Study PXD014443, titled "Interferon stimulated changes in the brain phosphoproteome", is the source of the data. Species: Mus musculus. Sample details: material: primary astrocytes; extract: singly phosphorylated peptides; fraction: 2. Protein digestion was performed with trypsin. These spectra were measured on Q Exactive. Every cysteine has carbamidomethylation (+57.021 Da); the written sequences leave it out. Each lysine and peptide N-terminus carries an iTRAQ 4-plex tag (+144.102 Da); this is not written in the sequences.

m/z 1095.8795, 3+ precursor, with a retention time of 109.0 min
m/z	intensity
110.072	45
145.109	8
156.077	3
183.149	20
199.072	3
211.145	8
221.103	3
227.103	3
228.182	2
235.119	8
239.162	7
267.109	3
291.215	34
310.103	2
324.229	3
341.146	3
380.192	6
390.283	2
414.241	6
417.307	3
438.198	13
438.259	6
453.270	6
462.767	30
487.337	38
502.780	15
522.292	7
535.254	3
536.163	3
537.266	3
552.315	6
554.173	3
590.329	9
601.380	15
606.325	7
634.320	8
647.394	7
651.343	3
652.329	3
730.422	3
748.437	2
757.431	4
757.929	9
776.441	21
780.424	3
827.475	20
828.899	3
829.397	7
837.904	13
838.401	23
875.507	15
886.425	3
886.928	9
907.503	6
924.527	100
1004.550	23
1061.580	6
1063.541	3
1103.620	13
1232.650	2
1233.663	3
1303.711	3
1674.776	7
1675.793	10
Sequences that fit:
1. KTEEVEVES(+79.97)EEDPILEHPPENPVK (0.99)
Molecular formula: C132[13C]9H226N32[15N]3O52P
Calculated mass: 3284.6067 Da
Error: +3.0 ppm
Backbone bonds with an ion: 16 of 23
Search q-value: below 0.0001
Organism: Mus musculus
Order not fixed by the main ion series: T2-E3, E8-D12, P13-I14, L15-E16
Assignments: [(110.072, "imm(H)"), (145.109, "tag ion"), (183.149, "int PI-CO"), (211.145, "int PI"), (227.103, "int PE"), (235.119, "int HP"), (267.109, "int EH"), (291.215, "y(1)"), (324.229, "int PIL"), (341.146, "int PEN"), (380.192, "int LEH"), (390.283, "y(2)"), (414.241, "y(6)²⁺"), (417.307, "b(1)"), (438.198, "int PPEN"), (438.259, "b(5)²⁺"), (453.270, "int PILE"), (462.767, "y(7)²⁺"), (487.337, "y(3)"), (502.780, "b(6)²⁺"), (522.292, "y(8)-H2O²⁺"), (535.254, "int PPENP"), (537.266, "int PENPV"), (552.315, "b(7)²⁺"), (590.329, "int PILEH"), (601.380, "y(4)"), (634.320, "int PPENPV"), (647.394, "b(3)"), (651.343, "b(9)-H3PO4²⁺"), (730.422, "y(5)"), (757.431, "y(12)²⁺"), (776.441, "b(4)"), (827.475, "y(6)"), (837.904, "b(12)-H3PO4²⁺"), (838.401, "b(12)-H3PO4²⁺ isotope"), (875.507, "b(5)"), (886.425, "b(13)-H3PO4²⁺"), (907.503, "y(7)-NH3"), (924.527, "y(7)"), (1004.550, "b(6)"), (1061.580, "y(8)"), (1103.620, "b(7)"), (1303.711, "y(10)")]